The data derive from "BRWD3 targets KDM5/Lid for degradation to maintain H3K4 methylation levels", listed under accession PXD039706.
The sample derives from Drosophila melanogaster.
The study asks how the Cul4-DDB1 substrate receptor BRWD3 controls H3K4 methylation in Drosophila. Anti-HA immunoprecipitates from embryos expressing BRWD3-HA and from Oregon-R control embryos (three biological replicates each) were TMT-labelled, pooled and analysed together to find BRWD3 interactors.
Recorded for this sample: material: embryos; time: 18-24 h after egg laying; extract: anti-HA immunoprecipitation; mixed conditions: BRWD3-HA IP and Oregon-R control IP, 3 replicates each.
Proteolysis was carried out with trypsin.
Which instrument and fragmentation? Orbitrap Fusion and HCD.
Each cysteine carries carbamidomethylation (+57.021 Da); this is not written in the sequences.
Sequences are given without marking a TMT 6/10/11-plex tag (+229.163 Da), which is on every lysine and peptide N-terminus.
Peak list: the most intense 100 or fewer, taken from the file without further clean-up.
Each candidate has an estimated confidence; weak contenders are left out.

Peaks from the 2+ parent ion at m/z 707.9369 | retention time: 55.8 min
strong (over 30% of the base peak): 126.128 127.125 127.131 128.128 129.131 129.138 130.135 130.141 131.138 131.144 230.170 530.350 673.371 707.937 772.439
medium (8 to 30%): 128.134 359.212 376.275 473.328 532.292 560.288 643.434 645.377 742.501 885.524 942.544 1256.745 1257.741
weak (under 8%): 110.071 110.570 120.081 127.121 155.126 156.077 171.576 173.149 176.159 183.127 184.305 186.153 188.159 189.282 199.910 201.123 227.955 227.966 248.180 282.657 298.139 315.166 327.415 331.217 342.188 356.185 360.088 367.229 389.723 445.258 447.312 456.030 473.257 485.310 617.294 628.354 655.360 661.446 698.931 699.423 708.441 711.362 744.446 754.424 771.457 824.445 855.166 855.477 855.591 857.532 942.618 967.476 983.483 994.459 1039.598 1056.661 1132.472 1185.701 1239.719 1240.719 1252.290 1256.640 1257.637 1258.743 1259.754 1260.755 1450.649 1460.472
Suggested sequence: ENSIVIGPK
Confidence in the match: very high, 99%
PTMs: only the fixed ones | Elemental formula: C58[13C]8H113N13[15N]2O18 | Calculated monoisotopic mass: 1413.8597 Da | Precursor error: -0.3 ppm | Intensity explained: 86% | Protein match: FACT complex subunit spt16 (dre4, Q8IRG6) | Organism: Drosophila melanogaster | Measured neutral mass: 1413.859 Da
Fragment matches: {"126.128": "reporter ion", "127.121": "reporter ion", "127.125": "reporter ion", "127.131": "reporter ion", "128.128": "reporter ion", "128.134": "reporter ion", "129.131": "reporter ion", "129.138": "reporter ion", "130.135": "reporter ion", "130.141": "reporter ion", "131.138": "reporter ion", "131.144": "reporter ion", "201.123": "SI internal", "230.170": "tag ion", "315.166": "NSI internal", "331.217": "a1", "359.212": "b1", "376.275": "y1", "445.258": "a2", "473.257": "b2", "473.328": "y2", "530.350": "y3", "532.292": "a3", "560.288": "b3", "643.434": "y4", "645.377": "a4", "655.360": "b4-18", "673.371": "b4", "698.931": "prec-18^2", "699.423": "prec-17^2", "707.937": "prec^2", "708.441": "prec^2+i", "742.501": "y5", "744.446": "a5", "754.424": "b5-18", "772.439": "b5", "855.591": "y6", "857.532": "a6", "885.524": "b6", "942.544": "b7", "942.618": "y7", "1039.598": "b8", "1056.661": "y8"}